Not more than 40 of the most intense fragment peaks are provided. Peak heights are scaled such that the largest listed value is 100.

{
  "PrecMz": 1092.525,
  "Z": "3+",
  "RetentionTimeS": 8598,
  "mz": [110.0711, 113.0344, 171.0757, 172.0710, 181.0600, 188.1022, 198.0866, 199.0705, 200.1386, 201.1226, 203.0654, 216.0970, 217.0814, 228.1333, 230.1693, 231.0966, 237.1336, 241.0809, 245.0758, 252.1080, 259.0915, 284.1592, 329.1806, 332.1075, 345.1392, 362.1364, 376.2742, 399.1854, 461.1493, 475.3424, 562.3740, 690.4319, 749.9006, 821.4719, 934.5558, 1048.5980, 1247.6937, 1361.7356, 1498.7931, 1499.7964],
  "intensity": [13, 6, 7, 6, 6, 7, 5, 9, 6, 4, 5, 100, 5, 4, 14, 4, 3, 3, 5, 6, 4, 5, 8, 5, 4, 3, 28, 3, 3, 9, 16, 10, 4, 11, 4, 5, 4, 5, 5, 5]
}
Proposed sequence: TNISDEESEQATEMLVHNAQNLMQSVK[TMT6plex] - fairly high
Chemical formula: C132[13C]4H224N37[15N]O51S2; Calculated mass: 3274.5649 Da; Share of listed intensity explained: 92%; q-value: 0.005; Source protein: Vinculin (Vcl, Q64727); Residues: 1009-1035; Precursor neutral mass: 3274.553 Da
Peak identities: 110.0711 -> immonium H | 188.1022 -> a2 | 198.0866 -> b2-H2O | 199.0705 -> b2-NH3 | 200.1386 -> int. NI-CO | 201.1226 -> int. IS | 203.0654 -> int. SD | 216.0970 -> b2 | 217.0814 -> int. ES | 228.1333 -> int. NI | 230.1693 -> cleaved tag | 231.0966 -> int. TE | 237.1336 -> int. VH | 241.0809 -> int. EE-H2O | 245.0758 -> int. DE | 252.1080 -> int. HN | 259.0915 -> int. EE | 329.1806 -> b3 | 332.1075 -> int. SDE | 345.1392 -> int. SEQ | 362.1364 -> int. TEM | 376.2742 -> y1 | 399.1854 -> b4-NH3 | 461.1493 -> int. SDEE | 475.3424 -> y2 | 562.3740 -> y3 | 690.4319 -> y4 | 749.9006 -> y11²⁺ | 821.4719 -> y5 | 934.5558 -> y6 | 1048.5980 -> y7 | 1247.6937 -> y9 | 1361.7356 -> y10 | 1498.7931 -> y11 | 1499.7964 -> y11 iso1

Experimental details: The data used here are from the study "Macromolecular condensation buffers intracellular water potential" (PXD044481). The sample was prepared from Mus musculus. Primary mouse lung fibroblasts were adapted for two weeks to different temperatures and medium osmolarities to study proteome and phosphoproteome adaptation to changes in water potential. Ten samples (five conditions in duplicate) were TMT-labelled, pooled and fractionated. Recorded for this sample: material: primary lung fibroblasts; tmt channels: control, hypoosmotic, hyperosmotic, low temperature, high temperature (duplicates) mixed in one run. Cleavage enzyme: trypsin. The measurements used Q Exactive as the mass spectrometer and HCD for fragmentation.